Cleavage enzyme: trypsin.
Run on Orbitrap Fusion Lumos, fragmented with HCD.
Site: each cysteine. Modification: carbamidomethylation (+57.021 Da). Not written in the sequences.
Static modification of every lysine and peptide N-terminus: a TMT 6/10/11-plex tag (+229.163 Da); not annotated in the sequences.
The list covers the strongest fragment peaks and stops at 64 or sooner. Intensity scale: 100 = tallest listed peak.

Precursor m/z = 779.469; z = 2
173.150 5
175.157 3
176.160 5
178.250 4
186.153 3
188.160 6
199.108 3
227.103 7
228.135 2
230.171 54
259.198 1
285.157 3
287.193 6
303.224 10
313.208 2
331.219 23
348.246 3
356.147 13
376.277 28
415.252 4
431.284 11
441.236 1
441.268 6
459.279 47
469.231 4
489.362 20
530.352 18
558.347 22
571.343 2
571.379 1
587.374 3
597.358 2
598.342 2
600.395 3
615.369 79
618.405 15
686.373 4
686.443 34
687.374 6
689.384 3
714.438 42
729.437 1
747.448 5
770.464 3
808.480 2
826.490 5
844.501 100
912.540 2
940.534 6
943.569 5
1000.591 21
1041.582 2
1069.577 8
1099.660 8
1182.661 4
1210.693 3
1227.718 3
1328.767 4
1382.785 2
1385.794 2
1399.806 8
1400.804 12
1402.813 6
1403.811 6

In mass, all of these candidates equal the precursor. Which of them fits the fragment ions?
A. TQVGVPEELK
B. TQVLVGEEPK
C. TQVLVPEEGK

Answer: A
Matches (b and y ions) = 17 for A, 8 for B and 8 for C.

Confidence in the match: almost certain
Peaks accounted for:
199.108  int. PE-CO
227.103  int. PE
228.135  int. QV
230.171  whole tag
285.157  int. QVG
303.224  a1+
331.219  b1+
356.147  int. PEE
376.277  y1+
431.284  a2+
441.268  b2-H2O+
459.279  b2+
469.231  int. PEEL
489.362  y2+
530.352  a3+
558.347  b3+
587.374  a4+
597.358  b4-H2O+
598.342  b4-NH3+
600.395  y3-H2O+
615.369  b4+
618.405  y3+
686.443  a5+
714.438  b5+
729.437  y4-H2O+
747.448  y4+
770.464  parent-H2O++
826.490  y5-H2O+
844.501  y5+
912.540  a7+
940.534  b7+
943.569  y6+
1000.591  y7+
1041.582  a8+
1069.577  b8+
1099.660  y8+
1182.661  b9+
1210.693  y9-NH3+
1227.718  y9+